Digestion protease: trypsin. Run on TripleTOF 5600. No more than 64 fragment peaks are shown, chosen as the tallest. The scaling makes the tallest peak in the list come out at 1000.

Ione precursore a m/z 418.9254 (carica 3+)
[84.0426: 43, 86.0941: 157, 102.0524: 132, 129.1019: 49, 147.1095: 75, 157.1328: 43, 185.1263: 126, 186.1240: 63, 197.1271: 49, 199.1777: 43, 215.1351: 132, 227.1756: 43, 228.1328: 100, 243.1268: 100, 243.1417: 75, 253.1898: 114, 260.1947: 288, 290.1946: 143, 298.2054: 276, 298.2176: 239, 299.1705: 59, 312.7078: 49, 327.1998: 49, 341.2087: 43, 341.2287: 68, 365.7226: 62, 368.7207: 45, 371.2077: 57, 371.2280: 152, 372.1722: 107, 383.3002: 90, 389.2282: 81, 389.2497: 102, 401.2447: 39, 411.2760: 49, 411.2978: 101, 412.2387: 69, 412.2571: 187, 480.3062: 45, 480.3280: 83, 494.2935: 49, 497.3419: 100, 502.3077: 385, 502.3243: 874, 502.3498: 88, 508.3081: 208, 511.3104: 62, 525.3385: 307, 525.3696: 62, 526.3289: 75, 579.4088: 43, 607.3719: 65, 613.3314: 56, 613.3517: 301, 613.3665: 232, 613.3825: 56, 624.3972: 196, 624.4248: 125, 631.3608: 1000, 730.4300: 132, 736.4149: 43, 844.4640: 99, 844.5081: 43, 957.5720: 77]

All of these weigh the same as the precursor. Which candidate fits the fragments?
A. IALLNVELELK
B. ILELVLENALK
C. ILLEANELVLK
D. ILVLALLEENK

IALLNVELELK, candidate A. The b and y ion matches total 12 for A, 2 for B, 2 for C and 1 for D.

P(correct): 99%
Peak identities:
260.1947 → y2+
502.3243 → y4+
631.3608 → y5+
730.4300 → y6+
365.7226 → y6++
844.4640 → y7+
957.5720 → y8+
185.1263 → b2+
298.2176 → b3+
411.2978 → b4+
525.3385 → b5+
624.3972 → b6+
129.1019 → y1-H2O+
371.2280 → y3-H2O+
613.3517 → y5-H2O+
508.3081 → b5-NH3+
607.3719 → b6-NH3+
736.4149 → b7-NH3+
157.1328 → a2+
383.3002 → a4+
497.3419 → a5+
199.1777 → internal LL-CO
227.1756 → internal LL
228.1328 → internal LN
327.1998 → internal LNV
372.1722 → internal ELE
412.2571 → internal ALLN
84.0426 → immonium E-H2O
86.0941 → immonium L/I